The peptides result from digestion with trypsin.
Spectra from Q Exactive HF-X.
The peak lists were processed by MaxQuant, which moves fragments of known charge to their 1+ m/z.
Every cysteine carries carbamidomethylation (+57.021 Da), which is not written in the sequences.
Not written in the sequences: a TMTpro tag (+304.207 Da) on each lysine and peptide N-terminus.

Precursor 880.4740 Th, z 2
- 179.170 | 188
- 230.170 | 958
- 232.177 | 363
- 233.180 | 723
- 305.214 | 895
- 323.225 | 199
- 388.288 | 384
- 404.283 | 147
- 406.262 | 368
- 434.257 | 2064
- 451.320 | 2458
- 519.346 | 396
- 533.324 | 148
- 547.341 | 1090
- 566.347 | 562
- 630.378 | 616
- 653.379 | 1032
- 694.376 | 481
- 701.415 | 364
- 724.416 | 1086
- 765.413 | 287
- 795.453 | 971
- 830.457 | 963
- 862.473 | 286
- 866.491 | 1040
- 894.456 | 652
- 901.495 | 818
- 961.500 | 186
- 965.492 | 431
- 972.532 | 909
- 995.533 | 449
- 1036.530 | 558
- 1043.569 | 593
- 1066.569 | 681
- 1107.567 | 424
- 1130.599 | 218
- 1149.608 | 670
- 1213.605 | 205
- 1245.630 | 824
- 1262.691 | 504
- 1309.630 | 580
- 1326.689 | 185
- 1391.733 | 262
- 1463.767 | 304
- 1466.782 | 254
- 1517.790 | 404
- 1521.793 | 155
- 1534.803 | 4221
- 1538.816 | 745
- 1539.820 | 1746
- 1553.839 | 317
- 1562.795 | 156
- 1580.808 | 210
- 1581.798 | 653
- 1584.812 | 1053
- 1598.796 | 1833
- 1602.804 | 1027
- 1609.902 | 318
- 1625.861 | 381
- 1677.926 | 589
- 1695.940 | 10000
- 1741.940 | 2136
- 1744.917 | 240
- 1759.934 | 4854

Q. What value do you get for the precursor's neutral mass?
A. 1758.933 Da [(m/z − 1.00728) × 2].

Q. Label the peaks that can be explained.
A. 305.214 intact tag, 406.262 a1, 434.257 b1, 451.320 y1, 519.346 a2, 547.341 b2, 566.347 y2, 630.378 b3-CH4SO, 653.379 y3, 694.376 b3, 701.415 b4-CH4SO, 724.416 y4, 765.413 b4, 795.453 y5, 830.457 b5-CH4SO, 866.491 y6, 894.456 b5, 901.495 b6-CH4SO, 965.492 b6, 972.532 b7-CH4SO, 995.533 y7, 1036.530 b7, 1043.569 b8-CH4SO, 1066.569 y8, 1107.567 b8, 1130.599 b9-CH4SO, 1149.608 y9-CH4SO, 1213.605 y9, 1245.630 b10-CH4SO, 1262.691 y10-CH4SO, 1309.630 b10, 1326.689 y10, 1759.934 precursor

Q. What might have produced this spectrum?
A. ELM(ox)AEAAASDK 0.99

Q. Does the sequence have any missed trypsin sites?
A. No, none.